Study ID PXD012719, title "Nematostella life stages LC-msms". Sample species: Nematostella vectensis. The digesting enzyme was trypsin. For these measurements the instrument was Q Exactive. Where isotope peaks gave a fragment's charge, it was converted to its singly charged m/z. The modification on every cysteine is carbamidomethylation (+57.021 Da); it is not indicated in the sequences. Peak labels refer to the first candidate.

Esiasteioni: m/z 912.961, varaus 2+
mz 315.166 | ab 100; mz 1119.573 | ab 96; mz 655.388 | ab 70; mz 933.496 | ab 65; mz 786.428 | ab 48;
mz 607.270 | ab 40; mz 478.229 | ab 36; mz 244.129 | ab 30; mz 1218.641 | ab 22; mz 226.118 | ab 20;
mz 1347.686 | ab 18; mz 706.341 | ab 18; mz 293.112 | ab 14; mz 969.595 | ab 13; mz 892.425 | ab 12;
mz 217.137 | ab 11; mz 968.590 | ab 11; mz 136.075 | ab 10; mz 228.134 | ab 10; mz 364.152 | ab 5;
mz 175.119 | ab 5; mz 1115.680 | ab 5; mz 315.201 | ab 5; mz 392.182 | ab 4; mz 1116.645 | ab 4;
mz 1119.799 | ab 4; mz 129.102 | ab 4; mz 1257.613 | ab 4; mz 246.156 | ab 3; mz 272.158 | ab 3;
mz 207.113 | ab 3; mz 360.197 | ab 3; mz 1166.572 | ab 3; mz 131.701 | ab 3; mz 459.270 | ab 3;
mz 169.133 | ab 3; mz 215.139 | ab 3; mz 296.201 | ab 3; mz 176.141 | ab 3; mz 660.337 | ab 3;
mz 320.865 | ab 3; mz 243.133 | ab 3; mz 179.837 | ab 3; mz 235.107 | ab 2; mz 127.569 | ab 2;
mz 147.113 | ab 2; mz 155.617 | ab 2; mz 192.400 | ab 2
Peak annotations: immonium Y at 136.075 | y1 at 175.119 | int(AY-CO) at 207.113 | b2-H2O at 226.118 | int(AY) at 235.107 | b2 at 244.129 | y2 at 246.156 | int(YE) at 293.112 | b3 at 315.166 | y3 at 360.197 | int(AYE) at 364.152 | int(YEV) at 392.182 | y4 at 459.270 | b4 at 478.229 | b5 at 607.270 | y6 at 655.388 | b6 at 706.341 | y7 at 786.428 | b7 at 892.425 | y8 at 933.496 | y9 at 1119.573 | y10 at 1218.641 | y11 at 1347.686
Assignment: [+43.0058]-SIAYEVWFMPVVNAR (confidence 0.90)
Chemical formula: C85H125N21O22S
Explained intensity: 85%
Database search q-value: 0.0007
Source protein: Uncharacterized protein (NEMVEDRAFT_v1g243880, A7SA31)
Protein positions: 24-38
Taxon: Nematostella vectensis
Order taken from the database: S1-I2, P10-V11